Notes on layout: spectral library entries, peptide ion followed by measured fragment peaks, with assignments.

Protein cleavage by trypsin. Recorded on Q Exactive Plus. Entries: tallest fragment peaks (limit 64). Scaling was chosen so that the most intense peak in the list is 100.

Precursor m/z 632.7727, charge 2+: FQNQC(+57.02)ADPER
[401.214,100] [y3+] [120.081,97] [imm(F)]
[989.413,45] [y8+] [165.102,39]
[276.134,31] [b2+] [747.304,17] [y6+]
[587.279,14] [y5+] [516.247,13] [y4+]
[259.107,12] [b2-NH3+] [175.118,12] [y1+]
[875.368,11] [y7+] [243.108,11] [internal-QN]
[1128.439,5] [972.375,4] [y8-NH3+]
[1100.435,4] [y9-NH3+] [518.241,3] [b4+]
[615.246,3] [226.082,3]
[242.081,3]
Confidence: confident, 99%

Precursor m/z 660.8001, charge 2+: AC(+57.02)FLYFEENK
[232.076,100] [b2+] [120.081,82] [imm(F)]
[110.072,77] [379.145,49] [b3+]
[829.377,48] [y6+] [261.156,46] [y2+]
[215.049,43] [288.135,38]
[204.079,37] [a2+] [1112.471,22]
[1089.520,20] [y8+] [666.317,18] [y5+]
[942.473,17] [233.165,15]
[207.574,12] [294.543,12]
Confidence: confident, 99%

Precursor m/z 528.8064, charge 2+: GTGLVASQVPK
[244.165,100] [y2+] [629.358,68] [y6+]
[728.434,64] [y7+] [198.087,55] [b3-H2O+]
[301.187,37] [a4+] [558.325,30] [y5+]
[386.204,29] [internal-VASQ] [714.375,24] [b8+]
[159.076,23] [b2+] [216.097,14] [b3+]
[630.370,12] [287.136,12] [internal-ASQ]
[143.117,12] [internal-GL-CO] [175.118,11]
[147.112,11] [y1+] [131.081,10] [a2+]
[849.394,9] [329.182,9] [b4+]
[141.066,8] [b2-H2O+] [485.270,8]
[343.189,8] [171.113,8] [internal-GL]
[153.065,7] [234.022,7]
Confidence: confident, 99%

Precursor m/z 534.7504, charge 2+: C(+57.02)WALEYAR
[722.383,100] [y6+] [319.122,76] [a2+]
[651.346,34] [y5+] [299.061,28]
[538.264,24] [y4+] [409.220,22] [y3+]
[418.156,21] [b3+] [347.118,17] [b2+]
[188.048,17] [120.081,14]
[132.081,14] [239.095,13]
[133.043,9] [a1+] [175.119,8] [y1+]
[159.091,7] [imm(W)] [130.065,7]
[302.097,5] [724.400,5]
[246.158,5] [y2+] [167.055,5]
[256.109,5] [149.045,5]
[225.041,4] [329.106,4] [b2-H2O+]
[289.098,4]
Confidence: confident, 99%

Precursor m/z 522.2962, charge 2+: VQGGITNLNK
[816.457,100] [y8+] [228.134,48] [b2+]
[301.059,47] [117.102,46]
[211.108,35] [b2-NH3+] [463.756,33] [y9-H2O++]
[589.331,31] [y5+] [299.061,30]
[167.055,21] [261.155,20] [y2+]
[927.488,19] [y9-NH3+] [194.081,17]
[488.281,14] [y4+] [759.437,13] [y7+]
[129.102,13] [y1-H2O+] [374.240,13] [y3+]
[311.170,13] [internal-ITN-H2O] [346.975,12]
[417.036,12] [169.051,8]
[147.113,8] [y1+] [539.281,8] [b6-NH3+]
[556.309,8] [b6+] [226.119,7]
[329.182,7] [internal-ITN] [361.027,7]
[200.139,7] [a2+] [149.044,7]
[799.434,7] [y8-NH3+] [426.200,6]
[443.226,6] [internal-TNLN] [168.056,5]
[285.155,5] [b3+] [309.202,5]
[186.087,5] [internal-QG] [216.097,5] [internal-TN]
[239.095,4] [528.318,4]
[283.048,4] [944.522,4] [y9+]
[471.255,4] [y4-NH3+] [345.977,4]
[339.167,4] [572.303,4] [y5-NH3+]
[408.187,2] [538.299,2] [b6-H2O+]
[360.027,2] [244.129,2] [y2-NH3+]
[342.178,2] [b4+] [653.330,2] [b7-NH3+]
[702.419,2] [y6+] [511.286,2]
[440.213,2] [183.112,2]
[487.763,2] [225.041,2]
[667.348,2] [455.250,2]
[422.204,2] [223.063,2]
[504.781,2] [344.975,2]
[241.092,2] [425.213,2]
Confidence: confident, 99%